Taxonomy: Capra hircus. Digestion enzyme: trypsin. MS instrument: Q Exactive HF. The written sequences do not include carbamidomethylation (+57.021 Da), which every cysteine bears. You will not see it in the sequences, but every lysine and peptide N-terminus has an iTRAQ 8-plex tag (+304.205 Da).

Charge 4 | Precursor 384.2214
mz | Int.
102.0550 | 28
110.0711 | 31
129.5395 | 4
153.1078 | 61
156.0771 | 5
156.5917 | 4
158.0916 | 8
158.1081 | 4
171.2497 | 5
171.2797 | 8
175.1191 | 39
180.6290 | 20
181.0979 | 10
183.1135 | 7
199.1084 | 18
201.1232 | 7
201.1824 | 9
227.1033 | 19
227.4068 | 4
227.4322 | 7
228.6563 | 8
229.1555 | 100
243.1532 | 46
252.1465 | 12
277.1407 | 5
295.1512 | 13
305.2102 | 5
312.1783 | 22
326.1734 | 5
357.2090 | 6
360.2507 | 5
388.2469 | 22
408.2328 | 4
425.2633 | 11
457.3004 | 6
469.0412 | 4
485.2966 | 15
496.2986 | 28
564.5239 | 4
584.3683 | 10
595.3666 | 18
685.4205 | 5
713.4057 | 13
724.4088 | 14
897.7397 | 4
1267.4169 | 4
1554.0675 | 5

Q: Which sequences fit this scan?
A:
1) T[-18.0106]PVEPEVAIHR [probable, 90%]

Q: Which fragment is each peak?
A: 102.06 (immonium E), 110.07 (immonium H), 156.59 (y2++), 158.09 (y1-NH3+), 175.12 (y1+), 295.15 (y2-NH3+), 305.21 (intact tag), 312.18 (y2+), 326.17 (int. PVE), 360.25 (a1+), 388.25 (b1+), 408.23 (y3-NH3+), 425.26 (y3+), 457.30 (a2+), 485.30 (b2+), 496.30 (y4+), 584.37 (b3+), 595.37 (y5+), 685.42 (a4+), 713.41 (b4+), 724.41 (y6+)

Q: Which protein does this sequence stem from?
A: Small ribosomal subunit protein uS10 (A0A8C2QW40), residues 9 to 19; number of other genes with the same peptide: 5.

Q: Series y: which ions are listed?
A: y1, y2, y3, y4, y5 and y6.